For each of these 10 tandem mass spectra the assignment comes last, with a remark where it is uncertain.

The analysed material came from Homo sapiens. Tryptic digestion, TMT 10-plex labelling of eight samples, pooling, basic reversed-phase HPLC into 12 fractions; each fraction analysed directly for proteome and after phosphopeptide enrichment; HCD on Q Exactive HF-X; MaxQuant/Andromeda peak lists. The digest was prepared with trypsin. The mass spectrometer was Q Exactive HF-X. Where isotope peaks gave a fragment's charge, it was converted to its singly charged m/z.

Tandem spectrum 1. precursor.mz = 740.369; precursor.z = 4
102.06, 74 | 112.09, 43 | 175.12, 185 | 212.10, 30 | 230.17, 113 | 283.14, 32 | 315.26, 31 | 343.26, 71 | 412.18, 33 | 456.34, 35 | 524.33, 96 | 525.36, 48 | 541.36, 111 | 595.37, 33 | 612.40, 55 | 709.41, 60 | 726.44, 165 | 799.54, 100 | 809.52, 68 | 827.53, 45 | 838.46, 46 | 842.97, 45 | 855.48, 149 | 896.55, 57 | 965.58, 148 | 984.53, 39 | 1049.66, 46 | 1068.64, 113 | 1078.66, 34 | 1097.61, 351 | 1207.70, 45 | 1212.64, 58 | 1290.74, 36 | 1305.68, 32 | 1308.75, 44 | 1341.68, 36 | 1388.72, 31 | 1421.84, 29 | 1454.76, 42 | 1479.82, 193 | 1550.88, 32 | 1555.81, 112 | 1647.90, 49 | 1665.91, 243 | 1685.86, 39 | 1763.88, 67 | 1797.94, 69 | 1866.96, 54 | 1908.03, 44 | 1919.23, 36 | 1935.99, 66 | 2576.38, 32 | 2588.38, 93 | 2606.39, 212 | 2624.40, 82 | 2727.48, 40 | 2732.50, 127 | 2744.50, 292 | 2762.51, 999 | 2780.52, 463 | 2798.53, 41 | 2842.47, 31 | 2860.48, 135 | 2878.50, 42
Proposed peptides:
1) (+229.16)-LIS(+79.97)QRSS(+79.97)LETLEDIEENAPLRR (confidence 0.50)
2) (+229.16)-LISQRS(+79.97)S(+79.97)LETLEDIEENAPLRR (confidence 0.45)
Localization is not certain.
Peak identities (top candidate): 175.12 -> y1, 541.36 -> y4, 612.40 -> y5, 726.44 -> y6, 855.48 -> y7, 984.53 -> y8, 1097.61 -> y9, 1212.64 -> y10, 1341.68 -> y11, 1454.76 -> y12, 1555.81 -> y13, 1797.94 -> y15, 343.26 -> b1, 456.34 -> b2, 524.33 -> y4-NH3, 595.37 -> y5-NH3, 709.41 -> y6-NH3, 838.46 -> y7-NH3, 1866.96 -> y16-H3PO4, 525.36 -> b3-H3PO4, 809.52 -> b5-H3PO4, 896.55 -> b6-H3PO4, 1305.68 -> b9-H3PO4, 1763.88 -> b13-H3PO4, 315.26 -> a1, 283.14 -> NAP internal, 412.18 -> ENAP internal, 102.06 -> imm(E), 112.09 -> imm(R-NH3), 230.17 -> cleaved tag

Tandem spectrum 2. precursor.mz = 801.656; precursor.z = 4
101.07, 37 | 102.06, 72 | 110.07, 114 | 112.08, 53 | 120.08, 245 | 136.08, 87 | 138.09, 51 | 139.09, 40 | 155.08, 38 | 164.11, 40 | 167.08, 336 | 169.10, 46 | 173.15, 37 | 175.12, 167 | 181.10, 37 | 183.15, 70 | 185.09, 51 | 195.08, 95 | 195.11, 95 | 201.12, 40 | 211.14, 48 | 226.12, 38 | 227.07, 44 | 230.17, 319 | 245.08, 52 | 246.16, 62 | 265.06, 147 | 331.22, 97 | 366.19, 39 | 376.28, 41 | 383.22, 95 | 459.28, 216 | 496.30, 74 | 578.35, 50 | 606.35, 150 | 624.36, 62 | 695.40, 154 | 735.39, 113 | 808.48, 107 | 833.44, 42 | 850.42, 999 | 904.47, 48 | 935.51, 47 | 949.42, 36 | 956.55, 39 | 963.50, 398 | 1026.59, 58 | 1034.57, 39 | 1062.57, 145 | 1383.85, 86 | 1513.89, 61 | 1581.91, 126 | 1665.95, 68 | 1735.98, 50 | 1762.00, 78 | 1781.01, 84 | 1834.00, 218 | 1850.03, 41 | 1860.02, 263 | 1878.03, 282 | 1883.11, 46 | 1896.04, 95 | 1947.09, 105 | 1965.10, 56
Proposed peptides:
1) (+229.16)-TQFEDLVPS(+79.97)PTS(+79.97)EK(+229.16)AFLAQIHAR (confidence 0.75)
2) (+229.16)-TQFEDLVPSPT(+79.97)S(+79.97)EK(+229.16)AFLAQIHAR (confidence 0.15)
3) (+229.16)-TQFEDLVPS(+79.97)PT(+79.97)SEK(+229.16)AFLAQIHAR (confidence 0.10)
Localization is not certain.
Peak identities (top candidate): 175.12 -> y1, 246.16 -> y2, 383.22 -> y3, 496.30 -> y4, 624.36 -> y5, 695.40 -> y6, 808.48 -> y7, 1026.59 -> y9, 1383.85 -> y10, 331.22 -> b1, 459.28 -> b2, 606.35 -> b3, 735.39 -> b4, 850.42 -> b5, 963.50 -> b6, 1062.57 -> b7, 366.19 -> y3-NH3, 1581.91 -> y12-H3PO4, 578.35 -> a3, 935.51 -> a6, 1034.57 -> a7, 227.07 -> ED-H2O internal, 245.08 -> ED internal, 265.06 -> PS(+79.97) internal, 101.07 -> imm(Q), 102.06 -> imm(E), 110.07 -> imm(H), 120.08 -> imm(F), 230.17 -> cleaved tag

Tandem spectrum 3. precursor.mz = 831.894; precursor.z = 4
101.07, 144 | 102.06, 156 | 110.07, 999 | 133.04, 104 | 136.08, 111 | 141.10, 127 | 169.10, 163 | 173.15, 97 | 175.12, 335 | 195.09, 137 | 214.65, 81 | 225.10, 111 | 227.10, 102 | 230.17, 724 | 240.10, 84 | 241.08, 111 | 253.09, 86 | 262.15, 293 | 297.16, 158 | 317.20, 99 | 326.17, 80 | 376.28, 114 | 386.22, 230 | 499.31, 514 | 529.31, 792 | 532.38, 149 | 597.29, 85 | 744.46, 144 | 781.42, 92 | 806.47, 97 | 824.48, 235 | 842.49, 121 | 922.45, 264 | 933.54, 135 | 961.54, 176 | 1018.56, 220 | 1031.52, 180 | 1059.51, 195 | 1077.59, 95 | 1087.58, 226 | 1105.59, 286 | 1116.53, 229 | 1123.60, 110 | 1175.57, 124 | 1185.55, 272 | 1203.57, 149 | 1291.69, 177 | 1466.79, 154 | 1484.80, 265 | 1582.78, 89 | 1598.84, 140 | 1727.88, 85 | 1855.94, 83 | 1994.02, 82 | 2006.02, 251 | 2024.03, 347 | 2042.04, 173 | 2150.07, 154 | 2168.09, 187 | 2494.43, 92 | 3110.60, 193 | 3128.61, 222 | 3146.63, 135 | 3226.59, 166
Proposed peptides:
1) (+229.16)-SS(+79.97)LPLDHGSPAQENPESEK(+229.16)SS(+79.97)PAVSR (confidence 0.65)
2) (+229.16)-SS(+79.97)LPLDHGSPAQENPES(+79.97)EK(+229.16)SSPAVSR (confidence 0.20)
3) (+229.16)-SS(+79.97)LPLDHGSPAQENPESEK(+229.16)S(+79.97)SPAVSR (confidence 0.10)
Localization is not certain.
Peak identities (top candidate): 175.12 -> y1, 262.15 -> y2, 529.31 -> y5, 1582.78 -> y12, 317.20 -> b1, 597.29 -> b3, 922.45 -> b6, 1059.51 -> b7, 1116.53 -> b8, 1203.57 -> b9, 1484.80 -> y12-H3PO4, 1598.84 -> y13-H3PO4, 1727.88 -> y14-H3PO4, 1855.94 -> y15-H3PO4, 2024.03 -> y17-H3PO4, 2168.09 -> y19-H3PO4, 386.22 -> b2-H3PO4, 499.31 -> b3-H3PO4, 824.48 -> b6-H3PO4, 961.54 -> b7-H3PO4, 1018.56 -> b8-H3PO4, 1105.59 -> b9-H3PO4, 1185.55 -> b9-H2O, 1031.52 -> a7, 1175.57 -> a9, 141.10 -> PA-CO internal, 169.10 -> PA internal, 195.09 -> HG internal, 225.10 -> DH-CO internal, 227.10 -> PE internal, 253.09 -> DH internal, 297.16 -> PAQ internal, 326.17 -> PLD internal, 101.07 -> imm(Q), 102.06 -> imm(E), 110.07 -> imm(H), 230.17 -> cleaved tag

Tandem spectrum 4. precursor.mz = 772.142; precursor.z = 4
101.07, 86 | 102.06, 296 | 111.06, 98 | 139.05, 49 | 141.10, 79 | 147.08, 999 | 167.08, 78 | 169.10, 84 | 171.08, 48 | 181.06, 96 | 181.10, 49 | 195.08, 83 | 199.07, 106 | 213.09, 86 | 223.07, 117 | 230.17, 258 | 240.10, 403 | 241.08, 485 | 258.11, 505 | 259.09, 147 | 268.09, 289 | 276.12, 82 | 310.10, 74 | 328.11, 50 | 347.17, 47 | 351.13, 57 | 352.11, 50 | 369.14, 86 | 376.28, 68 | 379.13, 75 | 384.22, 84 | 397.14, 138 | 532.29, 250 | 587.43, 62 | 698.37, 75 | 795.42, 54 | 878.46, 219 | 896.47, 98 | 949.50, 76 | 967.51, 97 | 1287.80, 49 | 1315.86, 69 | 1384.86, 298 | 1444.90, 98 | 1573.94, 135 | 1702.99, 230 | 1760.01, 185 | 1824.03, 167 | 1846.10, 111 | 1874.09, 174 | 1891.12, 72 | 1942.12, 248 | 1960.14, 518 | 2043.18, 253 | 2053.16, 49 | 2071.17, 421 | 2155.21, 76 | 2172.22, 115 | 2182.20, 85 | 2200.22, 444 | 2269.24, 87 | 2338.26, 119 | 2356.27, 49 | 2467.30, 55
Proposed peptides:
1) (+229.16)-SSQPS(+79.97)PTAVPASDS(+79.97)PPTK(+229.16)QEVK(+229.16) (confidence 0.65)
2) (+229.16)-SSQPS(+79.97)PTAVPAS(+79.97)DSPPTK(+229.16)QEVK(+229.16) (confidence 0.20)
Localization is not certain.
Peak identities (top candidate): 376.28 -> y1, 1287.80 -> y7, 1384.86 -> y8, 532.29 -> b3, 1824.03 -> y13-H3PO4, 698.37 -> b5-H3PO4, 795.42 -> b6-H3PO4, 896.47 -> b7-H3PO4, 967.51 -> b8-H3PO4, 101.07 -> imm(Q), 102.06 -> imm(E), 230.17 -> cleaved tag

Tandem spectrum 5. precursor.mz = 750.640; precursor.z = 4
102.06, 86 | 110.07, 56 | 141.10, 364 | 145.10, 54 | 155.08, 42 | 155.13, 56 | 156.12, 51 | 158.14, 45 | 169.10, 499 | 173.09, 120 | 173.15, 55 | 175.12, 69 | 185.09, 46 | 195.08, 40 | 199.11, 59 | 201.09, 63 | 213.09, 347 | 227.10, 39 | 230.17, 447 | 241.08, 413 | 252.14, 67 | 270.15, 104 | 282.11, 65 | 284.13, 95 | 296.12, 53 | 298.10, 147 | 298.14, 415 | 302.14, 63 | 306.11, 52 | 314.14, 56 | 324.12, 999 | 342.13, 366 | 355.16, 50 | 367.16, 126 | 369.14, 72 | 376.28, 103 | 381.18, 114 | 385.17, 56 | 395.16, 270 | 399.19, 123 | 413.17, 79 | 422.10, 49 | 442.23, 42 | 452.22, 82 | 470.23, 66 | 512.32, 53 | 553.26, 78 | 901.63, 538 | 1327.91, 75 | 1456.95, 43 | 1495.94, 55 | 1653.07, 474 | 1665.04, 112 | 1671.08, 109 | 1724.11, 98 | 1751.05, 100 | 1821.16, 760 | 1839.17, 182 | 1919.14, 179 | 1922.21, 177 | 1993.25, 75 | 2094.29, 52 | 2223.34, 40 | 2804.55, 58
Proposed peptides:
1) (+42.01)-S(+79.97)ETAPAETATPAPVEK(+229.16)S(+79.97)PAK(+229.16)K(+229.16) (confidence 0.90)
Calculated monoisotopic mass: 2998.5274 Da
Explained intensity: 51%
Peak identities: 376.28 -> y1, 901.63 -> y4, 1751.05 -> y9, 1919.14 -> y11, 1327.91 -> y6-H3PO4, 1456.95 -> y7-H3PO4, 1653.07 -> y9-H3PO4, 1724.11 -> y10-H3PO4, 1821.16 -> y11-H3PO4, 1922.21 -> y12-H3PO4, 1993.25 -> y13-H3PO4, 2094.29 -> y14-H3PO4, 2223.34 -> y15-H3PO4, 241.08 -> b2-H3PO4, 342.13 -> b3-H3PO4, 422.10 -> b3-H2O, 413.17 -> b4-H3PO4, 252.14 -> TAP-H2O internal, 270.15 -> TAP internal, 284.13 -> ETA-H2O internal, 298.14 -> PAE internal, 302.14 -> ETA internal, 399.19 -> ETAP internal, 470.23 -> PAETA internal, 102.06 -> imm(E), 230.17 -> cleaved tag

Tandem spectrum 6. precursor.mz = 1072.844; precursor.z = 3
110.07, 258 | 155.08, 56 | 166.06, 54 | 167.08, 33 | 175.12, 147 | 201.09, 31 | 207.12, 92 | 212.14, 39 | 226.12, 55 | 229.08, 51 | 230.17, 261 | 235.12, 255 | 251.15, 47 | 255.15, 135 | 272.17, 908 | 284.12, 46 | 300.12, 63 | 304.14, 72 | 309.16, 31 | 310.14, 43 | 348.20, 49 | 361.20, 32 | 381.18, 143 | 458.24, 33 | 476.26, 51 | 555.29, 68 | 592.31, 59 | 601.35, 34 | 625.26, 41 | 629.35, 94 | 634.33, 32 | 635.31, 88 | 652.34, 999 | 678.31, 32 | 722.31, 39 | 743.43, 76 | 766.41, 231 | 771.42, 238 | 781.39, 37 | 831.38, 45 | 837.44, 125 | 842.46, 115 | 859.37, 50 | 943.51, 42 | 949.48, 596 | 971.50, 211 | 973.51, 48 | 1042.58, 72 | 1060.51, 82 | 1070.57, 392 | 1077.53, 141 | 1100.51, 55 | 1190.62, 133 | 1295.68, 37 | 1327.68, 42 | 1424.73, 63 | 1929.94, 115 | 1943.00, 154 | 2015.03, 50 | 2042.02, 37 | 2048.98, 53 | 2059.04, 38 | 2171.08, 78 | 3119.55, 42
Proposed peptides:
1) (+42.01)-ADANK(+229.16)AEVPGATGGDS(+79.97)PHLQPAEPPGEPR (confidence 0.90)
2) (+42.01)-ADANK(+229.16)AEVPGAT(+79.97)GGDSPHLQPAEPPGEPR (confidence 0.10)
Localization is not certain.
Calculated monoisotopic mass: 3215.5087 Da
Explained intensity: 79%
Peak identities (top candidate): 175.12 -> y1, 272.17 -> y2, 458.24 -> y4, 555.29 -> y5, 652.34 -> y6, 781.39 -> y7, 949.48 -> y9, 1077.53 -> y10, 1190.62 -> y11, 1327.68 -> y12, 1424.73 -> y13, 229.08 -> b2, 300.12 -> b3, 771.42 -> b5, 842.46 -> b6, 971.50 -> b7, 1070.57 -> b8, 1295.68 -> b11, 255.15 -> y2-NH3, 634.33 -> y6-H2O, 635.31 -> y6-NH3, 1060.51 -> y10-NH3, 2048.98 -> y21-H3PO4, 2042.02 -> b19-H3PO4, 201.09 -> a2, 743.43 -> a5, 943.51 -> a7, 1042.58 -> a8, 155.08 -> PG internal, 207.12 -> PH-CO internal, 226.12 -> QP internal, 235.12 -> PH internal, 251.15 -> HL internal, 284.12 -> PGE internal, 348.20 -> PHL internal, 381.18 -> EPPG internal, 476.26 -> PHLQ internal, 110.07 -> imm(H), 230.17 -> cleaved tag

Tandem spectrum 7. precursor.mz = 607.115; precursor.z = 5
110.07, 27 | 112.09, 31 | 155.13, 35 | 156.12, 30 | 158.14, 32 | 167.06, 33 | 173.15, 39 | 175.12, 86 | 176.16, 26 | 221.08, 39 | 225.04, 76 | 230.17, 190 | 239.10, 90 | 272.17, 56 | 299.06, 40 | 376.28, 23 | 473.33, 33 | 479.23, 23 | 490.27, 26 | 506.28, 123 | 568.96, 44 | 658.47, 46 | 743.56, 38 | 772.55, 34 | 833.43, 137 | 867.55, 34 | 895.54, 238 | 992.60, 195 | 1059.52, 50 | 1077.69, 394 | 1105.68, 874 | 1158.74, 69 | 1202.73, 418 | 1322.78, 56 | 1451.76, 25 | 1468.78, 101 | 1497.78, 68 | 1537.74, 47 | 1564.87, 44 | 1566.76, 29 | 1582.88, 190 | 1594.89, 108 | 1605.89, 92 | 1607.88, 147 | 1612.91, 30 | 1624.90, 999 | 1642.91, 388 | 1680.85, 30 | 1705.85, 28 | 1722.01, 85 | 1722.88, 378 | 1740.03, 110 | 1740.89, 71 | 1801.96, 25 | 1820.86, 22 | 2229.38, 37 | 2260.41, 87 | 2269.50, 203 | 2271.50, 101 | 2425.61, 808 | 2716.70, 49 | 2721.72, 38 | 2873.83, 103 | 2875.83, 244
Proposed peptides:
1) (+229.16)-RRPGAQPLPPPPPSQS(+79.97)PEPTEPHPR (confidence 0.70)
2) (+229.16)-RRPGAQPLPPPPPS(+79.97)QSPEPTEPHPR (confidence 0.20)
Localization is not certain.
Peak identities (top candidate): 175.12 -> y1, 272.17 -> y2, 506.28 -> y4, 833.43 -> y7, 1059.52 -> y9, 895.54 -> b6, 992.60 -> b7, 1105.68 -> b8, 1202.73 -> b9, 1537.74 -> y14-H3PO4, 867.55 -> a6, 1077.69 -> a8, 110.07 -> imm(H), 112.09 -> imm(R-NH3), 230.17 -> cleaved tag

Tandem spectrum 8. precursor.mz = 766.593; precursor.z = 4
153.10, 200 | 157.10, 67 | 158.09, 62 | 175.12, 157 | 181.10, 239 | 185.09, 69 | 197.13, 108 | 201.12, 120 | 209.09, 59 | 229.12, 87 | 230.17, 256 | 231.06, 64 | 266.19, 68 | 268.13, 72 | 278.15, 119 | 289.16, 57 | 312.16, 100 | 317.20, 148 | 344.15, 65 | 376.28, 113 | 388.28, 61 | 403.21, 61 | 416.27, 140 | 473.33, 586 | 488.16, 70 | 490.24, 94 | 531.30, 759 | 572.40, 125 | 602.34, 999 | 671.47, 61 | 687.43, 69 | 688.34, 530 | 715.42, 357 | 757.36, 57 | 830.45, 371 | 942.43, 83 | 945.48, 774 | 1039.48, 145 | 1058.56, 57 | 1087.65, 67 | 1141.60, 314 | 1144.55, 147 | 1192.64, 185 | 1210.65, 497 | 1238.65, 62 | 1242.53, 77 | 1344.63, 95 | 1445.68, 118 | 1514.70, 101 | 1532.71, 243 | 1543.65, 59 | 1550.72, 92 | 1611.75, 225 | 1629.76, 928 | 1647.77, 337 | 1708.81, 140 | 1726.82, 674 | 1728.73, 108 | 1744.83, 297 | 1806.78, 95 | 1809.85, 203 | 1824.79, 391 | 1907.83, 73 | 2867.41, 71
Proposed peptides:
1) (+229.16)-SVDALDDLT(+79.97)PPSTAESGSRS(+79.97)PTSNGGR (confidence 0.85)
2) (+229.16)-SVDALDDLT(+79.97)PPSTAES(+79.97)GSRSPTSNGGR (confidence 0.10)
3) (+229.16)-SVDALDDLT(+79.97)PPSTAESGS(+79.97)RSPTSNGGR (confidence 0.05)
Localization is not certain.
Calculated monoisotopic mass: 3062.3434 Da
Explained intensity: 66%
Peak identities (top candidate): 175.12 -> y1, 289.16 -> y3, 403.21 -> y4, 490.24 -> y5, 688.34 -> y7, 1242.53 -> y12, 1543.65 -> y15, 1824.79 -> y18, 317.20 -> b1, 416.27 -> b2, 531.30 -> b3, 602.34 -> b4, 715.42 -> b5, 830.45 -> b6, 945.48 -> b7, 1058.56 -> b8, 158.09 -> y1-NH3, 757.36 -> y8-H3PO4, 1144.55 -> y12-H3PO4, 1344.63 -> y14-H3PO4, 1445.68 -> y15-H3PO4, 1532.71 -> y16-H3PO4, 1629.76 -> y17-H3PO4, 1726.82 -> y18-H3PO4, 1806.78 -> y18-H2O, 1907.83 -> y19-H3PO4, 1141.60 -> b9-H3PO4, 1238.65 -> b10-H3PO4, 388.28 -> a2, 687.43 -> a5, 157.10 -> PS-CO internal, 185.09 -> PS internal, 201.12 -> LD-CO internal, 229.12 -> LD internal, 231.06 -> DD internal, 344.15 -> LDD internal, 230.17 -> cleaved tag

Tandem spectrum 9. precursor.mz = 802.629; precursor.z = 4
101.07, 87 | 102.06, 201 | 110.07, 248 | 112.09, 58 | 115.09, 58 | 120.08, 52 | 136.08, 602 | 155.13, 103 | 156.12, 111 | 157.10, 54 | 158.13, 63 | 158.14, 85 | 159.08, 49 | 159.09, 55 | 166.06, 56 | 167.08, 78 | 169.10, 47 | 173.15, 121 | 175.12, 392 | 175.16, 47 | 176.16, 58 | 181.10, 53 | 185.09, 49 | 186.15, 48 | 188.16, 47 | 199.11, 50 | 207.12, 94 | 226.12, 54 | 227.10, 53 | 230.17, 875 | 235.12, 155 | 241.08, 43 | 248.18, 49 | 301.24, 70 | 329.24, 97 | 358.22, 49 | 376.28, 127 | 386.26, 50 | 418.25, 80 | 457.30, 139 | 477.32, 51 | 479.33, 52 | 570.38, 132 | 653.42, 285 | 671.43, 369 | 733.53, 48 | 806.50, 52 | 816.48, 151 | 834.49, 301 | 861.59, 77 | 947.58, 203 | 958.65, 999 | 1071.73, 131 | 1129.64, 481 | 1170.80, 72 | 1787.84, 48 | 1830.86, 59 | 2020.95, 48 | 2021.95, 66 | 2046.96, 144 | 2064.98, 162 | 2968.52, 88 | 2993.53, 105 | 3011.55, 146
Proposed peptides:
1) (+229.16)-VQLTYLPHGC(+57.02)PK(+229.16)TS(+79.97)S(+79.97)EEEDSRR (confidence 0.35)
2) (+229.16)-VQLTYLPHGC(+57.02)PK(+229.16)T(+79.97)SS(+79.97)EEEDSRR (confidence 0.25)
3) (+229.16)-VQLTYLPHGC(+57.02)PK(+229.16)T(+79.97)S(+79.97)SEEEDSRR (confidence 0.25)
Localization is not certain.
Peak identities (top candidate): 175.12 -> y1, 418.25 -> y3, 329.24 -> b1, 457.30 -> b2, 570.38 -> b3, 671.43 -> b4, 834.49 -> b5, 947.58 -> b6, 653.42 -> b4-H2O, 816.48 -> b5-H2O, 301.24 -> a1, 806.50 -> a5, 101.07 -> imm(Q), 102.06 -> imm(E), 110.07 -> imm(H), 112.09 -> imm(R-NH3), 136.08 -> imm(Y), 230.17 -> cleaved tag

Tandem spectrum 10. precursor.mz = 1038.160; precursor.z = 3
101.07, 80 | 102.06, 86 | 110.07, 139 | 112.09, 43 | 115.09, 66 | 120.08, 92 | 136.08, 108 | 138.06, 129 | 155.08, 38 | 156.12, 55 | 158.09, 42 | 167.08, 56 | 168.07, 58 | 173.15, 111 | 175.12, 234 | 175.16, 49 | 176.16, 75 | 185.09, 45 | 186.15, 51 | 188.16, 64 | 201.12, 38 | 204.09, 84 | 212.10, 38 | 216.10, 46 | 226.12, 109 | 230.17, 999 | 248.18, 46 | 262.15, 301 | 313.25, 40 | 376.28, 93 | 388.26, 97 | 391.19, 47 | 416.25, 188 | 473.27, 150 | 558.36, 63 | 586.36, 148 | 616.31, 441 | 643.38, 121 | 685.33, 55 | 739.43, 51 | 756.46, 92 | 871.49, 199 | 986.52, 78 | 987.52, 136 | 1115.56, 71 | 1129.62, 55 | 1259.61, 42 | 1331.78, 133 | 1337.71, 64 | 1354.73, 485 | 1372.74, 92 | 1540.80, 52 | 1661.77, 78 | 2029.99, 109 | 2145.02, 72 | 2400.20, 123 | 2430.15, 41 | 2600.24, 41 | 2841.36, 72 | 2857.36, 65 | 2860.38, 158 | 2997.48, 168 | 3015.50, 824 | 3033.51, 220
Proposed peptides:
1) (+229.16)-WGLGLDDEGSSQGEPQSK(+229.16)S(+79.97)PQESR (confidence 0.95)
Calculated monoisotopic mass: 3111.4552 Da
Explained intensity: 51%
Peak identities: 175.12 -> y1, 262.15 -> y2, 391.19 -> y3, 616.31 -> y5, 416.25 -> b1, 473.27 -> b2, 586.36 -> b3, 643.38 -> b4, 756.46 -> b5, 871.49 -> b6, 986.52 -> b7, 1115.56 -> b8, 1259.61 -> b10, 158.09 -> y1-NH3, 685.33 -> y6-H3PO4, 1129.62 -> y8-H3PO4, 1354.73 -> y10-H3PO4, 1540.80 -> y12-H3PO4, 388.26 -> a1, 558.36 -> a3, 101.07 -> imm(Q), 102.06 -> imm(E), 112.09 -> imm(R-NH3), 230.17 -> cleaved tag